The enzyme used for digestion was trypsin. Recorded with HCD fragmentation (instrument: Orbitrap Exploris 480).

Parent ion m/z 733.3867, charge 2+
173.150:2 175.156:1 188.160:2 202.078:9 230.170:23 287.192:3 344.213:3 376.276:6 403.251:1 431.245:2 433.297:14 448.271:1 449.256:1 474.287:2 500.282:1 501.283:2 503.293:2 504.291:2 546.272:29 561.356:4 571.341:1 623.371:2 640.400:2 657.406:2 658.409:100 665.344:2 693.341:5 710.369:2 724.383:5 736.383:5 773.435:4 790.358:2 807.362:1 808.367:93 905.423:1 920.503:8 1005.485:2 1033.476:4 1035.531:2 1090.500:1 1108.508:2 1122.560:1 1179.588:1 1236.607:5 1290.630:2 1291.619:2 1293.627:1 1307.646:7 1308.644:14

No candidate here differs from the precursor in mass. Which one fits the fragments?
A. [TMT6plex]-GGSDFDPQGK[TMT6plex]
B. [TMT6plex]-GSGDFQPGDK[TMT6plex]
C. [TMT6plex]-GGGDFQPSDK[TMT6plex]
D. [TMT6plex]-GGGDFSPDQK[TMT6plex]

A.

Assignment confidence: 99%
Annotated peaks:
230.170	whole tag
287.192	b1
344.213	b2
376.276	y1
403.251	a3
431.245	b3
433.297	y2
546.272	b4
561.356	y3
640.400	y4-H2O
658.409	y4
665.344	a5
693.341	b5
724.383	p-H2O++
773.435	y5
790.358	b6-H2O
808.367	b6
905.423	b7
920.503	y6
1005.485	a8
1033.476	b8
1035.531	y7
1090.500	b9
1122.560	y8
1179.588	y9